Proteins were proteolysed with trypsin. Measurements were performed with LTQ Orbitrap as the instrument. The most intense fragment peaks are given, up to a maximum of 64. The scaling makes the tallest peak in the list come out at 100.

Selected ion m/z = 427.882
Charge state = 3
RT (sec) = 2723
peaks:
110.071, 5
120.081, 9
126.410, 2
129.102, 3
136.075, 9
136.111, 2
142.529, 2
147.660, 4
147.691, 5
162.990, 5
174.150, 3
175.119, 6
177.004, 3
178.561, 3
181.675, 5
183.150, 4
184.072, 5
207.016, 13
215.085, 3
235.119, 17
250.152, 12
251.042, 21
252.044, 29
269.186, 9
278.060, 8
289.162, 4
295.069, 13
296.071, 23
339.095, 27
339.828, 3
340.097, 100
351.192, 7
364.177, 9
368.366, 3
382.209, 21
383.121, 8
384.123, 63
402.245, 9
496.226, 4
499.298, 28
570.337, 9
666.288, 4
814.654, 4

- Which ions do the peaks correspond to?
  175.119  y_1 +R
289.162  y_2 +N
402.245  y_3 +L
499.298  y_4 +P
250.152  y_4^2+
570.337  y_5 +A
235.119  b_2 +HP
496.226  b_4 +FN
364.177  b_3-H2O
110.071  imm. H
120.081  imm. F

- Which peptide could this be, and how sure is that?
  HPFNSEAPLNR (0.99)